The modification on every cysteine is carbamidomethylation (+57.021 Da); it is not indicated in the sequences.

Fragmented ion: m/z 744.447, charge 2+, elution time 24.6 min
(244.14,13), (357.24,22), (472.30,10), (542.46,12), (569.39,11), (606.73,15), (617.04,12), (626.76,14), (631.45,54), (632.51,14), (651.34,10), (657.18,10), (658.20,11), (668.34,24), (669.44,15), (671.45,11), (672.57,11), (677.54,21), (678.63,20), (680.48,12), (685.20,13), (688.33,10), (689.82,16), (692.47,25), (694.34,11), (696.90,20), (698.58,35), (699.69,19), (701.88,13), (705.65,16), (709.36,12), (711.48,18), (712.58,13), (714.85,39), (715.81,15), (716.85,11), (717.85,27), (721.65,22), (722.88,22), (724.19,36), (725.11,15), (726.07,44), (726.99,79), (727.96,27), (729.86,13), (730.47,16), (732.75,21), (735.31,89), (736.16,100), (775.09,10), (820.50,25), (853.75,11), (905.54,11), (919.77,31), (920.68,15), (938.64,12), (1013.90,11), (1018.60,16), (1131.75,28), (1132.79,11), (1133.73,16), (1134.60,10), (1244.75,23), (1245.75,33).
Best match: IIKDVVKGYDLPK, near certain
Elemental formula: C70H118N16O19 | Monoisotopic mass: 1486.8759 Da | Explained intensity: 32% | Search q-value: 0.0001 | Residues whose order the peaks leave open: P12-K13
Peak assignments:
(244.14,13) <y2>, (357.24,22) <y3>, (472.30,10) <y4>, (542.46,12) <?>, (569.39,11) <b5>, (606.73,15) <?>, (617.04,12) <?>, (626.76,14) <?>, (631.45,54) <y11++>, (632.51,14) <?>, (651.34,10) <?>, (657.18,10) <?>, (658.20,11) <?>, (668.34,24) <b6>, (669.44,15) <?>, (671.45,11) <?>, (672.57,11) <?>, (677.54,21) <?>, (678.63,20) <?>, (680.48,12) <?>, (685.20,13) <?>, (688.33,10) <?>, (689.82,16) <?>, (692.47,25) <y6>, (694.34,11) <?>, (696.90,20) <?>, (698.58,35) <?>, (699.69,19) <?>, (701.88,13) <?>, (705.65,16) <?>, (709.36,12) <?>, (711.48,18) <?>, (712.58,13) <?>, (714.85,39) <?>, (715.81,15) <?>, (716.85,11) <?>, (717.85,27) <?>, (721.65,22) <?>, (722.88,22) <?>, (724.19,36) <?>, (725.11,15) <?>, (726.07,44) <?>, (726.99,79) <?>, (727.96,27) <?>, (729.86,13) <?>, (730.47,16) <?>, (732.75,21) <?>, (735.31,89) <parent-H2O++>, (736.16,100) <?>, (775.09,10) <?>, (820.50,25) <y7>, (853.75,11) <b8>, (905.54,11) <?>, (919.77,31) <y8>, (920.68,15) <y8 isotope>, (938.64,12) <?>, (1013.90,11) <?>, (1018.60,16) <y9>, (1131.75,28) <b10>, (1132.79,11) <b10 isotope>, (1133.73,16) <y10>, (1134.60,10) <y10 isotope>, (1244.75,23) <b11>, (1245.75,33) <?>.

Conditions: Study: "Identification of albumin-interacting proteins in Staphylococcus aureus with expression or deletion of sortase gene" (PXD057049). The sample material stems from Staphylococcus aureus. Experimental condition: genotype: wild type; treatment: albumin bait; extract: albumin pull-down. Proteins were cut into peptides with trypsin. Instrument: LTQ Orbitrap Elite, CID. Fragment tolerance: 0.5 m/z.